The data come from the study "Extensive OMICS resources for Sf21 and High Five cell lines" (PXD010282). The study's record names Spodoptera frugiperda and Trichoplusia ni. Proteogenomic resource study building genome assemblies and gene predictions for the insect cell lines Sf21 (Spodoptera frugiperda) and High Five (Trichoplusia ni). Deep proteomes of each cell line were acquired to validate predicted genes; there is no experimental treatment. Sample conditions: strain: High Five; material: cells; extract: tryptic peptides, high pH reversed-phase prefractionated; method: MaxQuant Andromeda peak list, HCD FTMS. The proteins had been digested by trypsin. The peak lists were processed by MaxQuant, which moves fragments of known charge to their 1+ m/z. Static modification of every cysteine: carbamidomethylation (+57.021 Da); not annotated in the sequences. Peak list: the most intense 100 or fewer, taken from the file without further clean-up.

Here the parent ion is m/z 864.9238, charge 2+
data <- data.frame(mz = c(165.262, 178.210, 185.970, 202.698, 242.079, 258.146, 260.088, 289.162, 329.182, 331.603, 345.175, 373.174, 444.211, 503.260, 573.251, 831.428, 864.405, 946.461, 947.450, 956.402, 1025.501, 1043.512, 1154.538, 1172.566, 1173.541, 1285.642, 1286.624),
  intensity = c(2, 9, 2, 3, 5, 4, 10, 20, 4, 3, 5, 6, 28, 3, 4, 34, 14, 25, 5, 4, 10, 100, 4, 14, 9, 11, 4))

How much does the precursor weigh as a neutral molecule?
1727.833 Da [(m/z − 1.00728) × 2].

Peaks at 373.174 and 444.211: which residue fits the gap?
The gap is 71.037, which matches alanine (A), residue mass 71.037.

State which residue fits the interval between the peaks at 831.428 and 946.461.
The difference is 115.033, which corresponds to asparagine (N) with deamidation, residue mass 115.027.

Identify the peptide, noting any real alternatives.
DSGLAIEPN[Deamidated]GAVTVDNR [very high, 99%]

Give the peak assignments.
[(1043.512, "y10"), (831.428, "y8"), (444.211, "b5"), (946.461, "y9"), (289.162, "y2"), (1172.566, "y11"), (1285.642, "y12"), (1025.501, "y10-H2O"), (260.088, "b3"), (373.174, "b4"), (242.079, "b3-H2O"), (1154.538, "y11-H2O"), (258.146, "internal SGL"), (329.182, "internal SGLA"), (503.260, "y4")]

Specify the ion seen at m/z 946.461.
Assignment for m/z 946.461: y9, i.e. the last 9 residues (NGAVTVDNR), charge 1+.

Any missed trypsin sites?
No missed cleavages.

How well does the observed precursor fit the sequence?
The m/z calculates to 864.9236, so the error is +0.3 ppm.

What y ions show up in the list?
y2, y4, y8, y9, y10, y11 and y12.